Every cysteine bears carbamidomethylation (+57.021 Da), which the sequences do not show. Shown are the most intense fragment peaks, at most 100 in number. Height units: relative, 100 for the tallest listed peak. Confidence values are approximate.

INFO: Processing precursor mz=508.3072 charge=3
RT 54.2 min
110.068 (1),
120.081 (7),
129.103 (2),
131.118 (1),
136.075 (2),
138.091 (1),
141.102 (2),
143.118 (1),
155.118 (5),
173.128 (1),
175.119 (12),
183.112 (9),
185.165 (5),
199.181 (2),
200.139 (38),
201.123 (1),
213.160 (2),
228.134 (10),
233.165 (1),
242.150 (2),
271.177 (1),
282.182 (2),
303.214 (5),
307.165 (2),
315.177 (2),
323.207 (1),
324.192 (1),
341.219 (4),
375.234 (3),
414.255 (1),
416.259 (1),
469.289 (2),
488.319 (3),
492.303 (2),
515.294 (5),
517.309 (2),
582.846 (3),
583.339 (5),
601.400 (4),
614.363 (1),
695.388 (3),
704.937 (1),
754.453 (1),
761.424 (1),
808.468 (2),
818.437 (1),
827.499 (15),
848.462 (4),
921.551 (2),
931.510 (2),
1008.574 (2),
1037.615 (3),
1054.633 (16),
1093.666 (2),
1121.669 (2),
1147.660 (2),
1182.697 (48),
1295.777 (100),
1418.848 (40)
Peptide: NLLQARPEIISLR (99%)
Mods: none
Monoisotopic mass: 1521.8991 Da
Precursor mass error: +0.4 ppm
Intensity explained: 71%
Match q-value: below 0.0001
Taxon: Sordaria macrospora
Measured neutral mass: 1521.900 Da
Peak assignments:
175.12,y1
375.23,y3
488.32,y4
601.40,y5
827.50,y7
414.26,y7^2
492.30,y8^2
1054.63,y9
1182.70,y10
1295.78,y11
704.94,y12^2
228.13,b2
341.22,b3
271.18,y2-NH3
1037.62,y9-NH3
582.85,y10-H2O^2
583.34,y10-NH3^2
323.21,b3-H2O
324.19,b3-NH3
200.14,a2
173.13,int(IS-CO)
183.11,int(IS-H2O)
201.12,int(IS)
242.15,int(LQ)
469.29,int(LQAR)

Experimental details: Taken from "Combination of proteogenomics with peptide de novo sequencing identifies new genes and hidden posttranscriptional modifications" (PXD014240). The sample derives from Sordaria macrospora. Sample conditions: strain: R19027 (wild type); genotype: wild type; genome: PRJNA391581; material: mycelium; time: 7 days; medium: BMM liquid medium; method: trypsin digestion, pH 8. Proteolysis was carried out with trypsin.